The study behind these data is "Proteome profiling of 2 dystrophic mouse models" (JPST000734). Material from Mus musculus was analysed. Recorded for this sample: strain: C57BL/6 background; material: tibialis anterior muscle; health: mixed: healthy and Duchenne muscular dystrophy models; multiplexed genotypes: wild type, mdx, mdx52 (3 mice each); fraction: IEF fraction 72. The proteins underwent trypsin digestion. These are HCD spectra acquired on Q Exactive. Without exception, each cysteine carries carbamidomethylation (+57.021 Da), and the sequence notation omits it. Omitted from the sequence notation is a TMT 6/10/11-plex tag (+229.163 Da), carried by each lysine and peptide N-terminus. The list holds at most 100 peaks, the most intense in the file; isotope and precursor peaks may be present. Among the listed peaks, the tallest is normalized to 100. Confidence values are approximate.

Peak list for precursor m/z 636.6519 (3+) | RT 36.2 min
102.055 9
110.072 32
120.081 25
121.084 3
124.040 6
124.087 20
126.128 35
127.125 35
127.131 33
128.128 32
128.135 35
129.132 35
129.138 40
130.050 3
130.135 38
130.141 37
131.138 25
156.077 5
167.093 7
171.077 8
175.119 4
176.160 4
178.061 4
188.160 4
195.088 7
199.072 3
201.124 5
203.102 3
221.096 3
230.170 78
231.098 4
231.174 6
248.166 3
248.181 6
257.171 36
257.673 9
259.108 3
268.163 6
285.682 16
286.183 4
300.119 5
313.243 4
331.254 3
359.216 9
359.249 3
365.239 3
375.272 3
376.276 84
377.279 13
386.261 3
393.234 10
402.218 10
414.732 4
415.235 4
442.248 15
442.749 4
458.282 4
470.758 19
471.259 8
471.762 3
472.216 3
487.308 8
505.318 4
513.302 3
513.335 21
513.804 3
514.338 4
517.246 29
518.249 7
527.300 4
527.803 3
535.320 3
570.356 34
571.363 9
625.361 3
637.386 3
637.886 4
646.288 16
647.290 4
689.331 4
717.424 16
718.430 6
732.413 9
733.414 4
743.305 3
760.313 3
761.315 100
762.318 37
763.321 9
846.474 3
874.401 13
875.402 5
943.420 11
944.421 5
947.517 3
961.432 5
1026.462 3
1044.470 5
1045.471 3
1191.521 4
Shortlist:
- GDDEDISTEFGHK: confident
Calculated mass: 1906.9314 Da
Mass error: +1.3 ppm
Backbone bonds with an ion: 11 of 12
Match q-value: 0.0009
Protein: Histidine-rich calcium-binding protein (Hrc, Q9WVE4)
Species: Mus musculus
Matched peaks: 102.055: Imm-E, 110.072: Imm-H, 120.081: Imm-F, 121.084: Imm-F iso1, 126.128: reporter, 127.125: reporter, 127.131: reporter, 128.128: reporter, 128.135: reporter, 129.132: reporter, 129.138: reporter, 130.135: reporter, 130.141: reporter, 131.138: reporter, 167.093: GH-CO internal, 195.088: GH internal, 201.124: IS internal, 203.102: TE-CO internal, 230.170: cleaved tag, 231.098: TE internal, 231.174: cleaved tag iso1, 257.171: y2²⁺, 257.673: y2²⁺ iso1, 285.682: y3²⁺, 286.183: y3²⁺ iso1, 359.216: y4²⁺, 359.249: y1-NH3, 376.276: y1, 377.279: y1 iso1, 402.218: b2, 414.732: y5-H2O²⁺, 415.235: y5-H2O²⁺ iso1, 513.335: y2, 514.338: y2 iso1, 517.246: b3, 518.249: b3 iso1, 570.356: y3, 571.363: y3 iso1, 646.288: b4, 647.290: b4 iso1, 717.424: y4, 718.430: y4 iso1, 743.305: b5-H2O, 761.315: b5, 762.318: b5 iso1, 763.321: b5 iso2, 846.474: y5, 874.401: b6, 875.402: b6 iso1, 943.420: b7-H2O, 944.421: b7-H2O iso1, 947.517: y6, 961.432: b7, 1044.470: b8-H2O, 1045.471: b8-H2O iso1, 1191.521: b9